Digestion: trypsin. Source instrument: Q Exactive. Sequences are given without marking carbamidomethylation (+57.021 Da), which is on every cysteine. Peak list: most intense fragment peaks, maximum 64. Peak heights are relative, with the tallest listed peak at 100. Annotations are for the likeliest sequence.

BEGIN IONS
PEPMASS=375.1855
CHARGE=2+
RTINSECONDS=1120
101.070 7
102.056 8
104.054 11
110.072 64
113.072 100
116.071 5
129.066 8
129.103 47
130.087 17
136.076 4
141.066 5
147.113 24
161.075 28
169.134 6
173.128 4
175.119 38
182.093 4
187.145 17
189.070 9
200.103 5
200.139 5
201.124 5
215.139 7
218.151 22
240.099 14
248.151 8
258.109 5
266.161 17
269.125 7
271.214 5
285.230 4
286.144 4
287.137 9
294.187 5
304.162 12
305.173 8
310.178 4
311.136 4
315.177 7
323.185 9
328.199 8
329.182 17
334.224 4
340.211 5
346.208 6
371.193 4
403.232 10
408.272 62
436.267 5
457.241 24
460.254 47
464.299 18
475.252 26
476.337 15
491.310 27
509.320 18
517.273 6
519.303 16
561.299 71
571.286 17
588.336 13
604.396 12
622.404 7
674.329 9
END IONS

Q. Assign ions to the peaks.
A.
m/z 175.12: y1
m/z 304.16: y2
m/z 403.23: y3
m/z 460.25: y4
m/z 561.30: y5
m/z 189.07: b2
m/z 287.14: y2-NH3
m/z 674.33: y6-H2O
m/z 161.08: a2
m/z 102.06: immonium E
m/z 104.05: immonium M

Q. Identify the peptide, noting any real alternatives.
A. {"GMTGVER": "99%"}
Looks chimeric with: HKGITLEQAK [z=3] - y1 147.11, y2 218.15, b2 266.16, b3 323.19, y3 346.21, b4 436.27, y4 475.25, y5 588.34